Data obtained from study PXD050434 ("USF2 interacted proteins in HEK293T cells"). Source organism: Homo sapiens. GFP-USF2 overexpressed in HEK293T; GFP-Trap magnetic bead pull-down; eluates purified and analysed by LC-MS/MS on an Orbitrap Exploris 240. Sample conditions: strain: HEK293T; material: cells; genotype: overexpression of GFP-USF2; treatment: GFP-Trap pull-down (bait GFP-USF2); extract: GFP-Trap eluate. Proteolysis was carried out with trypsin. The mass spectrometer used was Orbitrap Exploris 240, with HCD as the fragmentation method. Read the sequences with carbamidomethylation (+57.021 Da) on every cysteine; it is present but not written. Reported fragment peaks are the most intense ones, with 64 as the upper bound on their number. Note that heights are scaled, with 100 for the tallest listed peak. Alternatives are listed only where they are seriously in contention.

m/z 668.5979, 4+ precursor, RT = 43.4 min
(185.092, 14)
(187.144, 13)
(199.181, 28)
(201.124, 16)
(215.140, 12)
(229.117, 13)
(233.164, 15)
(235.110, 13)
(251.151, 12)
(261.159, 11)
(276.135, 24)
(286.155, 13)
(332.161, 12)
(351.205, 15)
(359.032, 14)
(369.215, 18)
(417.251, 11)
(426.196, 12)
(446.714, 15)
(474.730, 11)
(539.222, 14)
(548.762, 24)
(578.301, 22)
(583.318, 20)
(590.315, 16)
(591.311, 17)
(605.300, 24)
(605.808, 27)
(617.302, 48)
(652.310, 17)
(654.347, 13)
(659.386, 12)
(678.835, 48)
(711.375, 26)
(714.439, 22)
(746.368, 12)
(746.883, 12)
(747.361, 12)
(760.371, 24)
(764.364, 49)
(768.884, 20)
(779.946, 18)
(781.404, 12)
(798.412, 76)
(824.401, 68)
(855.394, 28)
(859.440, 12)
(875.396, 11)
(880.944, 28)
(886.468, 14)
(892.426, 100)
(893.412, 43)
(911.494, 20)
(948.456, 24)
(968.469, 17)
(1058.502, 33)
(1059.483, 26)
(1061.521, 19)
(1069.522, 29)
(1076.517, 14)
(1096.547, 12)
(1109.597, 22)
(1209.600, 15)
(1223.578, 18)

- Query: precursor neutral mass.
  The calculation (m/z − 1.00728) × 4 returns 2670.362 Da.

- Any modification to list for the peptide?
  Yes, list cyclisation to pyroglutamate on the N-terminus.

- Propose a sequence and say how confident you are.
  * (pyro)-QAKDERTFHIFYQLLSGAGEHLK [very strong]

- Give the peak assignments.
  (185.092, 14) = n/a
(187.144, 13) = n/a
(199.181, 28) = n/a
(201.124, 16) = n/a
(215.140, 12) = n/a
(229.117, 13) = n/a
(233.164, 15) = n/a
(235.110, 13) = n/a
(251.151, 12) = n/a
(261.159, 11) = n/a
(276.135, 24) = n/a
(286.155, 13) = n/a
(332.161, 12) = n/a
(351.205, 15) = n/a
(359.032, 14) = n/a
(369.215, 18) = n/a
(417.251, 11) = n/a
(426.196, 12) = b4
(446.714, 15) = n/a
(474.730, 11) = n/a
(539.222, 14) = n/a
(548.762, 24) = b9^2+
(578.301, 22) = n/a
(583.318, 20) = y5
(590.315, 16) = n/a
(591.311, 17) = n/a
(605.300, 24) = b10^2+
(605.808, 27) = n/a
(617.302, 48) = n/a
(652.310, 17) = n/a
(654.347, 13) = y6
(659.386, 12) = n/a
(678.835, 48) = b11^2+
(711.375, 26) = y7
(714.439, 22) = n/a
(746.368, 12) = n/a
(746.883, 12) = n/a
(747.361, 12) = n/a
(760.371, 24) = b12^2+
(764.364, 49) = n/a
(768.884, 20) = n/a
(779.946, 18) = n/a
(781.404, 12) = n/a
(798.412, 76) = y8
(824.401, 68) = b13^2+
(855.394, 28) = n/a
(859.440, 12) = n/a
(875.396, 11) = n/a
(880.944, 28) = b14^2+
(886.468, 14) = n/a
(892.426, 100) = n/a
(893.412, 43) = n/a
(911.494, 20) = y9
(948.456, 24) = n/a
(968.469, 17) = n/a
(1058.502, 33) = n/a
(1059.483, 26) = n/a
(1061.521, 19) = n/a
(1069.522, 29) = n/a
(1076.517, 14) = n/a
(1096.547, 12) = n/a
(1109.597, 22) = n/a
(1209.600, 15) = b10
(1223.578, 18) = n/a

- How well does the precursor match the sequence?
  The expected m/z is 668.5961, making the error +2.6 ppm.

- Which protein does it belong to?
  Myosin-10 (MYH10, P35580), residues 274 to 296.

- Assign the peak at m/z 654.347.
  m/z: 654.347 | Ion: y6 | Description: the last 6 residues (AGEHLK), charge 1+